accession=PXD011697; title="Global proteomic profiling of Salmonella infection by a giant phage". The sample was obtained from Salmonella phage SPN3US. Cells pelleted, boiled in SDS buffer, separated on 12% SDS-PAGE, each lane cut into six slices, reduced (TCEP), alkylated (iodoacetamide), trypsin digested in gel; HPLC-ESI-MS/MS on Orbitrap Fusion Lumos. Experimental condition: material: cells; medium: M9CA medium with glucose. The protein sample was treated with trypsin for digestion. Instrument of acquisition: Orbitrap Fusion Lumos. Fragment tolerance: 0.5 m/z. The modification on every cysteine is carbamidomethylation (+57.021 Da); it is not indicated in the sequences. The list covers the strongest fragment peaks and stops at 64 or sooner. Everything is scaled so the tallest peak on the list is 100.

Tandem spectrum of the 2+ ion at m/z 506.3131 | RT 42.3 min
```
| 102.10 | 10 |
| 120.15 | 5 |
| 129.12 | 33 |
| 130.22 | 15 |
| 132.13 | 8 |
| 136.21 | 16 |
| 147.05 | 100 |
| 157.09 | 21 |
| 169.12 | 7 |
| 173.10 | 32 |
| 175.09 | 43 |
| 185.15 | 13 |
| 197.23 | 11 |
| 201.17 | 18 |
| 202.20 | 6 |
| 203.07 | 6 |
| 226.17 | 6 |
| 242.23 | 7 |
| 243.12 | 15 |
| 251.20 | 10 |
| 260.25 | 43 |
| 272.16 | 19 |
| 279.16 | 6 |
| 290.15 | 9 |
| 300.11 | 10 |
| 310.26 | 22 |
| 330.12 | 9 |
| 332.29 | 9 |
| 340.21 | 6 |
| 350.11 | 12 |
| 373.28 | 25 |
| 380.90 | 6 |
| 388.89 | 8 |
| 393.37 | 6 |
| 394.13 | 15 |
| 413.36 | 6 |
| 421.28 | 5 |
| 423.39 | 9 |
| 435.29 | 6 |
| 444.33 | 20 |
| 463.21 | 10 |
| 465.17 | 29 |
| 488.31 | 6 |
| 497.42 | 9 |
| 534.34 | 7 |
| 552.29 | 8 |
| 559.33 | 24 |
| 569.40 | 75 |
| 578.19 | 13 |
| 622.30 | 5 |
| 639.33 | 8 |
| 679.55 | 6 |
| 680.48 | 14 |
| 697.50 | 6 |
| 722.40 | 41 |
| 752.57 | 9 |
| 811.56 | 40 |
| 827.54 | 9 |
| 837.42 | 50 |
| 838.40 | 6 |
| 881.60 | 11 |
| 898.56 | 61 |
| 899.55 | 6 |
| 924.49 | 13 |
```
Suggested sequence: ISNQPVLLK 99%
Modified residues: none
Calculated mass: 1010.6124 Da
Error: -0.8 ppm
Bonds covered: 7 of 8
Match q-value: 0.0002
Protein match: Uncharacterized protein (SPN3US_0030, G5DEC3)
Organism: Salmonella phage
Peaks accounted for: y1 +K 147.05; y2 +L 260.25; y3 +L 373.28; y5 +PV 569.40; y6 +Q 697.50; y7 +N 811.56; y8 +S 898.56; b2 +IS 201.17; b6 639.33; b7 +L 752.57; y1-H2O 129.12; y2-H2O 242.23; y2-NH3 243.12; y6-H2O 679.55; y6-NH3 680.48; b6-NH3 622.30; a2 173.10; p-H2O++ 497.42; y8 iso1 899.55